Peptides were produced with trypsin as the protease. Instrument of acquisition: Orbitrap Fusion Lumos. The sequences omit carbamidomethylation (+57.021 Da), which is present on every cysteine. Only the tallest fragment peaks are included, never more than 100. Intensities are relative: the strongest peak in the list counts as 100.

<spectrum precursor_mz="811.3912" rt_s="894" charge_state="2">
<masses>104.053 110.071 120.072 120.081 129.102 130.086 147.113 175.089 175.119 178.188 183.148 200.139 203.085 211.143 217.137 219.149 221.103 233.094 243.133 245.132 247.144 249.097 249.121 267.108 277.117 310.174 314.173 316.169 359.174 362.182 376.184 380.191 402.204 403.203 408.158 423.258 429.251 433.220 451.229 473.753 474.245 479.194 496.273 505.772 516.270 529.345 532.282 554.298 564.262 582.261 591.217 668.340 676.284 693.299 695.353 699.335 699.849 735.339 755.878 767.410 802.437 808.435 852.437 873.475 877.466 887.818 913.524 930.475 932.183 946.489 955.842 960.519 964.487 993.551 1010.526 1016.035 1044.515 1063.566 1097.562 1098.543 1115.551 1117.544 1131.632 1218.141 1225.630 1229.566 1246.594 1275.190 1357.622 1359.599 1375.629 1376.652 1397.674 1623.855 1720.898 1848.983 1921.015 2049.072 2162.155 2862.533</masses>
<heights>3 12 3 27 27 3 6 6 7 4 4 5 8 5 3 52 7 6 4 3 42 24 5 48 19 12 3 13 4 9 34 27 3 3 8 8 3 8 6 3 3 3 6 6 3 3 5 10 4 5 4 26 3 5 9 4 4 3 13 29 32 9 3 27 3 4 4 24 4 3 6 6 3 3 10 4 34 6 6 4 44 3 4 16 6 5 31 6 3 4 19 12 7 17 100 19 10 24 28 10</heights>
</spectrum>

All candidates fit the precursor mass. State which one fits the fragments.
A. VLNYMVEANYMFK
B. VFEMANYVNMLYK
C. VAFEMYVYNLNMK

B
The b and y ion matches total 1 for A, 13 for B and 2 for C.

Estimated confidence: 0.99
Explained peaks: a2 (219.15), y9 (1115.55), b2 (247.14), b3 (376.18), y8 (1044.52), y10 (1246.59), y6 (767.41), immonium F (120.08), y1-H2O (129.10), y5 (668.34), y7 (930.48), y11 (1375.63), y2 (310.17), y4 (554.30), y3 (423.26), FEM internal (408.16), y1 (147.11), y10-NH3 (1229.57), NML internal (359.17), y1-NH3 (130.09), y11-H2O (1357.62), FEMA internal (479.19), immonium M (104.05)